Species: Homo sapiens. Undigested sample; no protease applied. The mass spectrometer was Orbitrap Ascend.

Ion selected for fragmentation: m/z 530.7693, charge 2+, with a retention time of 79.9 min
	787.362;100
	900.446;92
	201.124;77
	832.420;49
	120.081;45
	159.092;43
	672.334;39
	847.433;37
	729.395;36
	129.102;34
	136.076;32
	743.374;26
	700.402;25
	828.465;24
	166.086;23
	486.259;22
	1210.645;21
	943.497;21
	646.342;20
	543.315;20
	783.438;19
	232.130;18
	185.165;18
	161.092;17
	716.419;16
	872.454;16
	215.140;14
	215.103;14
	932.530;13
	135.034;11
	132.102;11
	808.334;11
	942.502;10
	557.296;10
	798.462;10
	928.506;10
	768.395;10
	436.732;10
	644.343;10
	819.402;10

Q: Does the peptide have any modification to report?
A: The answer is no.

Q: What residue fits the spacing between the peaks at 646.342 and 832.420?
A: The peaks are 186.078 apart, matching tryptophan (W) with residue mass 186.079.

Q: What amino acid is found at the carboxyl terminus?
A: A, alanine.

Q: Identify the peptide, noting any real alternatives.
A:
#1 DLWKEDLAA (0.99)

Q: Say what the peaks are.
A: 159.092 [immonium W] | 161.092 [y2] | 201.124 [a2] | 486.259 [int(KEDL)] | 644.343 [a5] | 646.342 [y6] | 672.334 [b5] | 787.362 [b6] | 832.420 [y7] | 872.454 [a7] | 900.446 [b7]

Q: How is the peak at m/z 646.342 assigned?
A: m/z 646.342: y6, the last 6 residues (KEDLAA), charge 1+.

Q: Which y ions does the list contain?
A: y2, y6 and y7.

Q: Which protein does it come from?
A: DNA topoisomerase 2-beta (TOP2B, Q02880), residues 1183 to 1191.